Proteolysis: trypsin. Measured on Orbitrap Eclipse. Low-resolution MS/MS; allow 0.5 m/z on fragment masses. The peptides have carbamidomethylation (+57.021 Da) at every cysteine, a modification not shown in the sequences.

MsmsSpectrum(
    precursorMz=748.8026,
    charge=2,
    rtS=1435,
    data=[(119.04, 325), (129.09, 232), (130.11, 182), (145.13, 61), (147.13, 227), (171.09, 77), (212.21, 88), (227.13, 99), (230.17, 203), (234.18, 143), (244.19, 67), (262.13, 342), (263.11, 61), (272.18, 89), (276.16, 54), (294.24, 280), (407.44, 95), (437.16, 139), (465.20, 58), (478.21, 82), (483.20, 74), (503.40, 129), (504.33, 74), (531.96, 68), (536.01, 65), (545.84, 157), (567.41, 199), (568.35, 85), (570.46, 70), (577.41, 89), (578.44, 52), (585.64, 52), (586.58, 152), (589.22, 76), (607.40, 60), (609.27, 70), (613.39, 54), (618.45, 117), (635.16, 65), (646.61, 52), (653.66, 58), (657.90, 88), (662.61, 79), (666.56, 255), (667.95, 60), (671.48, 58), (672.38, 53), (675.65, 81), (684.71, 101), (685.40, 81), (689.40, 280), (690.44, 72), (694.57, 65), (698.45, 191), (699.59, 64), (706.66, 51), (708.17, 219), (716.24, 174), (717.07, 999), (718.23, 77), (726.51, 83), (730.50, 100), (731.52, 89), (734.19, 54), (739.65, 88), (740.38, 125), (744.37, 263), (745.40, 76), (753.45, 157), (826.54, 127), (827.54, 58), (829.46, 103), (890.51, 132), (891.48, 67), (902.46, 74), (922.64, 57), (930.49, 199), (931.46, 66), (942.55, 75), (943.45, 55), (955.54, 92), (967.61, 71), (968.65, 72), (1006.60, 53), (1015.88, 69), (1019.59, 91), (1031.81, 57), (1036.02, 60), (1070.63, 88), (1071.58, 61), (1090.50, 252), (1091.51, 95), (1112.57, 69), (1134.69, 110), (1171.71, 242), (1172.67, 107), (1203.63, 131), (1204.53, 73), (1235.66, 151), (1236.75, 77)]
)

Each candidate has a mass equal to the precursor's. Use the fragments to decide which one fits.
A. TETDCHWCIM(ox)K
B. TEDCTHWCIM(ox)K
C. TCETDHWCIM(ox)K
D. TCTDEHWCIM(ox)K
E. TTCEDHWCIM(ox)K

The answer is D, TCTDEHWCIM(ox)K.

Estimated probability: 99%
Matched peaks: y1 = 147.13, a2 = 234.18, b2-H2O = 244.19, b2 = 262.13, y2-H2O = 276.16, y2 = 294.24, y3 = 407.44, b4 = 478.21, y4 = 567.41, y4+i = 568.35, b5-H2O = 589.22, b5 = 607.40, y9^2 = 618.45, y10^2 = 698.45, b6 = 744.37, b6+i = 745.40, y5 = 753.45, y6 = 890.51, y6+i = 891.48, a7 = 902.46, b7 = 930.49, b7+i = 931.46, y7 = 1019.59, b8 = 1090.50, b8+i = 1091.51, y8 = 1134.69, b9 = 1203.63, b9+i = 1204.53, y9 = 1235.66, y9+i = 1236.75